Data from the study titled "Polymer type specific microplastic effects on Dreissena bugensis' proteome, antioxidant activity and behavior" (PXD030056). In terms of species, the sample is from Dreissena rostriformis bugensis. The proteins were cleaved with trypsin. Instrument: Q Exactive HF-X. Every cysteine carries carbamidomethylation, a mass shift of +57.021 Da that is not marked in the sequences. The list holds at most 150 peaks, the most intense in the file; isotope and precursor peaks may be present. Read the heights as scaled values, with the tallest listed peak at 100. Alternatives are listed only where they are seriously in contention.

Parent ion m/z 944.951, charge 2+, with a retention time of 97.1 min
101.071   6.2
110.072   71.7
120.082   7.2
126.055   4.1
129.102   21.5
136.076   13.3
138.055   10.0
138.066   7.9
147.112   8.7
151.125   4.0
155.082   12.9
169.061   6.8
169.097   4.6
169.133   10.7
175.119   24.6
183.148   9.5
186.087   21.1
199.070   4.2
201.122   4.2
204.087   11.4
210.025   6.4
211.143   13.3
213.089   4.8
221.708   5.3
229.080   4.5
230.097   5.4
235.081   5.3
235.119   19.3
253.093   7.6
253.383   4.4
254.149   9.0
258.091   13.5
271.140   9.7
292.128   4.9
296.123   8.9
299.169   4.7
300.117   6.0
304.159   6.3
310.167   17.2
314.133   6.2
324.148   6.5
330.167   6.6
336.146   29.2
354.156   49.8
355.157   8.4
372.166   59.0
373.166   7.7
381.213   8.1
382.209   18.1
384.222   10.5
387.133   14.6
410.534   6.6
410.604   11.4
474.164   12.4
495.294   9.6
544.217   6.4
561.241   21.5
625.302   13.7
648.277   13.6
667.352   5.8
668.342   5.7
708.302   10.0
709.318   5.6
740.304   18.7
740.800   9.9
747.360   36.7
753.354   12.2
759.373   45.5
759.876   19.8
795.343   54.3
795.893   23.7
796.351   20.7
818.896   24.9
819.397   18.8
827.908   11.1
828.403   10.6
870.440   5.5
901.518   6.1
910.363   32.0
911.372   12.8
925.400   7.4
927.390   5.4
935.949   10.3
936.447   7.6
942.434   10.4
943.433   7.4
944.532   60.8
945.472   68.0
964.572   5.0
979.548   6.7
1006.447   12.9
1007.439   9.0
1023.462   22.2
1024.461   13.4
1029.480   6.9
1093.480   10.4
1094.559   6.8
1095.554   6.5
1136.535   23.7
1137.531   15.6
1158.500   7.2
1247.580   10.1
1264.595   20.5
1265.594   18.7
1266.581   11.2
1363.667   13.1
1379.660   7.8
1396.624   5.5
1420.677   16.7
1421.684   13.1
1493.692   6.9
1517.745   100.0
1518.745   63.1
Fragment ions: 175.119 y1+ +R, 304.159 y2+ +E, 561.241 y4+ +PC, 648.277 y5+ +S, 795.343 y6+ +F, 910.363 y7+ +D, 1023.462 y8+ +I, 1136.535 y9+ +L, 1264.595 y10+ +Q, 1363.667 y11+ +V, 1420.677 y12+ +G, 1517.745 y13+ +P, 759.373 y13++, 827.908 y14++ +H, 372.166 b3+ +FSH, 625.302 b6+ +PGV, 753.354 b7+ +Q, 979.548 b9+ +LI, 1094.559 b10+ +D, 544.217 y4-NH3+, 1006.447 y8-NH3+, 1247.580 y10-NH3+, 818.896 y14-H2O++, 354.156 b3-H2O+, 935.949 p-H2O++, 155.082 int PG, 230.097 int PC-CO, 235.119 int HP, 254.149 int PGV, 258.091 int PC, 382.209 int PGVQ, 387.133 int PCE, 474.164 int SPCE, 495.294 int PGVQL, 101.071 immonium Q, 110.072 immonium H, 120.082 immonium F, 355.157 b3-H2O+ isotope, 373.166 b3+ isotope, 759.876 y13++ isotope, 796.351 y6+ isotope, 819.397 y14-H2O++ isotope, 828.403 y14++ isotope, 911.372 y7+ isotope, 936.447 p-H2O++ isotope, 1024.461 y8+ isotope, 1095.554 b10+ isotope, 1137.531 y9+ isotope, 1265.594 y10+ isotope, 1421.684 y12+ isotope, 1518.745 y13+ isotope
Rank 1: FSHPGVQLIDFSPCER
Probability: 0.99
Other contenders: none
Mods: only the fixed ones
Chemical formula: C84H125N23O25S
Cleavages seen: 13 of 15